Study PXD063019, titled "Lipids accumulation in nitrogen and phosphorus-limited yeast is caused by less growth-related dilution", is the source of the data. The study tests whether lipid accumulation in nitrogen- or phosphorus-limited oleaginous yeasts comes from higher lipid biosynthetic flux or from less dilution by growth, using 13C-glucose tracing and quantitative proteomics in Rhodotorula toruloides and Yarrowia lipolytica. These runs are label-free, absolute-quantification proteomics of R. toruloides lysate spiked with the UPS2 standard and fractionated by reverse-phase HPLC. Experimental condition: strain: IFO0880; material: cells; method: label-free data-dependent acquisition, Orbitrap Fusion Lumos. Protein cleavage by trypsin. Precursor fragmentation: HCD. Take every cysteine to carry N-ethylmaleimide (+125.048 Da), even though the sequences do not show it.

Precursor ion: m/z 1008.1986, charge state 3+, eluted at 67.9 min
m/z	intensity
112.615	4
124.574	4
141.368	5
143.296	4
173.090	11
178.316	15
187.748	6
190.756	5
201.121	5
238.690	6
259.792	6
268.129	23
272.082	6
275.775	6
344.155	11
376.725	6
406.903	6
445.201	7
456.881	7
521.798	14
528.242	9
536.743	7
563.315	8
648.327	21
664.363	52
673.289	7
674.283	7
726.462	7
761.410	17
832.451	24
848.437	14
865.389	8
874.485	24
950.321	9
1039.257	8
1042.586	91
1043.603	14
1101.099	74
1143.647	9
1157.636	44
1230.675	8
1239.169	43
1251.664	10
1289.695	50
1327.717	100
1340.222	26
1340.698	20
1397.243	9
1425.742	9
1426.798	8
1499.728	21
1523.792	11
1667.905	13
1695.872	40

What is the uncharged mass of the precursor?
Applying (m/z − 1.00728) × 3 yields 3021.574 Da.

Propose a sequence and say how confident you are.
TAGNTTYLPRPTPEPVPSTPLAISPTSTR
Estimated confidence: firm

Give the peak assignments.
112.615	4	?
124.574	4	?
141.368	5	?
143.296	4	?
173.090	11	b2
178.316	15	?
187.748	6	?
190.756	5	?
201.121	5	internal IS
238.690	6	?
259.792	6	?
268.129	23	?
272.082	6	?
275.775	6	?
344.155	11	b4
376.725	6	?
406.903	6	?
445.201	7	b5
456.881	7	?
521.798	14	y10^2
528.242	9	b6-H2O
536.743	7	?
563.315	8	y11-H2O^2
648.327	21	y6
664.363	52	y13^2
673.289	7	?
674.283	7	?
726.462	7	?
761.410	17	y7
832.451	24	y8
848.437	14	b16^2
865.389	8	?
874.485	24	?
950.321	9	?
1039.257	8	?
1042.586	91	y10
1043.603	14	?
1101.099	74	y21^2
1143.647	9	y11
1157.636	44	y22^2
1230.675	8	y12
1239.169	43	y23^2
1251.664	10	?
1289.695	50	y24^2
1327.717	100	y13
1340.222	26	y25^2
1340.698	20	?
1397.243	9	y26^2
1425.742	9	y27^2
1426.798	8	y14
1499.728	21	b14
1523.792	11	?
1667.905	13	?
1695.872	40	b16

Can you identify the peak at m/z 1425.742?
The peak at m/z 1425.742 is assigned to y27^2, which represents the last 27 residues (GNTTYLPRPTPEPVPSTPLAISPTSTR), charge 2+.

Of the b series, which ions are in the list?
b2, b4, b5, b14 and b16.

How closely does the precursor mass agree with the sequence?
The error is -1.0 ppm relative to the theoretical m/z of 1008.1996.

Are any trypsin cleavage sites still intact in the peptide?
No, none.